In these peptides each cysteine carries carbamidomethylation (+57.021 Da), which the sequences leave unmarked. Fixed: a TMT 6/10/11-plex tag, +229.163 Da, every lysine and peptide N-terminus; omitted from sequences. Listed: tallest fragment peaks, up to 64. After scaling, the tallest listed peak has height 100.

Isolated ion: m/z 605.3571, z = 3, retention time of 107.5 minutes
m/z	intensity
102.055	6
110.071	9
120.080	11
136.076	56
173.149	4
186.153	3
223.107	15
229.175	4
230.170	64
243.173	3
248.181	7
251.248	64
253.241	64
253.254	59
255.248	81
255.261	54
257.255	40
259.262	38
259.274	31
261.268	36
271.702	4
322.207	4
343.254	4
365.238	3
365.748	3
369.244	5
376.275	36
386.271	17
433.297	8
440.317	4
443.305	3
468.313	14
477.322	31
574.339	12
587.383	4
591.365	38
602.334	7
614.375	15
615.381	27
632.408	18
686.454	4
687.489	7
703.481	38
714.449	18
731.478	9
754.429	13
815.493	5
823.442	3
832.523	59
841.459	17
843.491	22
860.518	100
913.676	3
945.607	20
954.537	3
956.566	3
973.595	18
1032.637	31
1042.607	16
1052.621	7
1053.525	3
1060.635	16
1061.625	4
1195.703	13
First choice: RVFVELSYNTK, probability 0.99
Modified residues: only the fixed ones | Elemental formula: C78[13C]8H138N18[15N]2O22 | Intensity explained: 53% | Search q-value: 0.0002 | Observed mass: 1813.049 Da | Stretches of unproven order: none
Identified fragments:
102.06	E immonium
120.08	F immonium
136.08	Y immonium
230.17	intact tag
243.17	b2^2
376.28	y1
386.27	b1
468.31	b2-NH3
477.32	y2
574.34	y3-NH3
591.37	y3
615.38	b3-NH3
632.41	b3
703.48	a4
714.45	b4-NH3
731.48	b4
754.43	y4
823.44	y5-H2O
832.52	a5
841.46	y5
843.49	b5-NH3
860.52	b5
945.61	a6
954.54	y6
956.57	b6-NH3
973.60	b6
1032.64	a7
1060.64	b7

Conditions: The sample under study is from Mytilus galloprovincialis. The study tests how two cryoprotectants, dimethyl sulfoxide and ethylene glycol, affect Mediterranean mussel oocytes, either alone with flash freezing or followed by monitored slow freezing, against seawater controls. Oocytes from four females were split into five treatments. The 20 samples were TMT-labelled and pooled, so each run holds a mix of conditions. Sample conditions: material: oocytes; multiplexed conditions: seawater control, DMSO 1.5 M, ethylene glycol 1.5 M, each cryoprotectant with flash freezing or monitored slow freezing; fraction: 7. The sample was digested using trypsin. The mass spectrometer used for acquisition was LTQ Orbitrap Elite.